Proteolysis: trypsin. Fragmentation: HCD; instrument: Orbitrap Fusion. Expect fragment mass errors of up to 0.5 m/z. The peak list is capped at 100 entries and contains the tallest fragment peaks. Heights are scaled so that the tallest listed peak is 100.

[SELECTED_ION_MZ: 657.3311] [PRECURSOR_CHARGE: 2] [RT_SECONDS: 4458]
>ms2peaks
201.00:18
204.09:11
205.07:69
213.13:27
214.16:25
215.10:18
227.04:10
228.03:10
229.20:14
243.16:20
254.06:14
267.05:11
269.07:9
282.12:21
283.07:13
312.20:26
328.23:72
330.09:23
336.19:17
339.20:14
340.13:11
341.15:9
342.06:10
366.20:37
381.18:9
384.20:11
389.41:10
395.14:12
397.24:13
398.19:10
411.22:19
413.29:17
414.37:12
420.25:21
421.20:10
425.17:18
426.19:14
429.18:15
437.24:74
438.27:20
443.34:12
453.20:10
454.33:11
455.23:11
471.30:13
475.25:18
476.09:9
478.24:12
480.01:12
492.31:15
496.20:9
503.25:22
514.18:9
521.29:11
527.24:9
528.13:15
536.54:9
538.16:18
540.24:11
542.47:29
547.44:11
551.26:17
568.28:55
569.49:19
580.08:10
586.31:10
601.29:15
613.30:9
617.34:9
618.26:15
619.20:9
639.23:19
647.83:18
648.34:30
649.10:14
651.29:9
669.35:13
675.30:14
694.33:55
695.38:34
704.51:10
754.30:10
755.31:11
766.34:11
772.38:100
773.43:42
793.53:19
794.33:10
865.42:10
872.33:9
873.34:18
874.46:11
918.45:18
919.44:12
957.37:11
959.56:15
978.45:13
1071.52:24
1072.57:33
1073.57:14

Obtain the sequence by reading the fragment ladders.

The neutral mass is 1312.648 Da for the 2+ precursor at m/z 657.3311.

Beginning at water plus a proton (19.018), read the y ions from the C-terminus:
y1 205.07: +186.05 = W
y2 336.19: +131.12 = M
y4 521.29: +185.10 = perhaps A + N, or G + K/Q (order unknown)
y5 618.26: +96.97 = P
y6 675.30: +57.04 = G
y7 772.38: +97.08 = P
y8 873.34: +100.96 = T
The gap from the last y ion to the whole peptide (MH+) is 440.31, which corresponds to a stretch of undetermined residues

b ladder, starting at 1.007 for a proton, read from the N-terminus:
b2 213.13: +212.12 = perhaps D + P, or L/I + V (order unknown)
b3 328.23: +115.10 = D
b? 793.53: +465.30 = a stretch of undetermined residues
b? 978.45: +184.92 = perhaps A + N, or G + K/Q (order unknown)
(MH+ - H2O) less the final b ion: 317.19 = perhaps M + W (order unknown)

From b 328.23, y 873.34 and the neutral mass: 113.09 = L/I

That gives (212.12 Da)DLTPGP(184.92 Da)MW; these steps do not settle the rest. L is written for L/I.

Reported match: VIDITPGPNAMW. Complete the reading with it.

VI weighs 212.152, for the gap of 212.12.
NA weighs 185.080, for the gap of 184.92.
Total: 1312.649 Da calculated, 1312.648 Da from the precursor.

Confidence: very high
Fragment matches:
205.07: y1
213.13: b2
328.23: b3
336.19: y2
413.29: a4
503.25: y4-H2O
521.29: y4
601.29: y5-NH3
618.26: y5
648.34: prec-H2O 2+
675.30: y6
755.31: y7-NH3
772.38: y7
773.43: y7 iso1
793.53: b8
873.34: y8
874.46: y8 iso1
978.45: b10